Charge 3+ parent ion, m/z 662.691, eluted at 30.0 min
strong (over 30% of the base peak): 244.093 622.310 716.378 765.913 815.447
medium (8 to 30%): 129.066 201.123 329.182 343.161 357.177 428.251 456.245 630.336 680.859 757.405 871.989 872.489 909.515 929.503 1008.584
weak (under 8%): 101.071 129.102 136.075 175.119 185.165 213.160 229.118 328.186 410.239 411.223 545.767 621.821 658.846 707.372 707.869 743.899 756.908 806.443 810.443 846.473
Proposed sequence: GADIVVATPGRLVDHFYR
Confidence in the match: 99%
Chemical formula: C90H140N26O25 | Calculated mass: 1985.0483 Da | Share of listed intensity explained: 90% | Cleavages seen: 9 of 17 | Protein match: DEAD/DEAH box helicase domain protein (Amuc_2025, B2UP64) | Organism: Akkermansia muciniphila | Observed mass: 1985.051 Da
Ion assignments:
ion	m/z
y1	175.119
y4	622.310
y10^2	630.336
y11^2	680.859
y12^2	716.378
y13^2	765.913
y14^2	815.447
y15^2	871.989
y16^2	929.503
b2	129.066
b3	244.093
b4	357.177
b5	456.245
y10-NH3^2	621.821
y12-H2O^2	707.372
y12-NH3^2	707.869
y13-H2O^2	756.908
y13-NH3^2	757.405
b9-H2O	806.443
a2	101.071
a4	329.182
a5	428.251
internal IV-CO	185.165
internal DI-CO	201.123
internal IV	213.160
internal DI	229.118
internal DIV	328.186
immonium Y	136.075
y15^2+i	872.489

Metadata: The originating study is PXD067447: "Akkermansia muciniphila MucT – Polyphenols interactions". The sample was taken from Akkermansia muciniphila ATCC BAA-835. Proteolysis: trypsin. MS2 spectra: HCD, acquired on Orbitrap Exploris 480.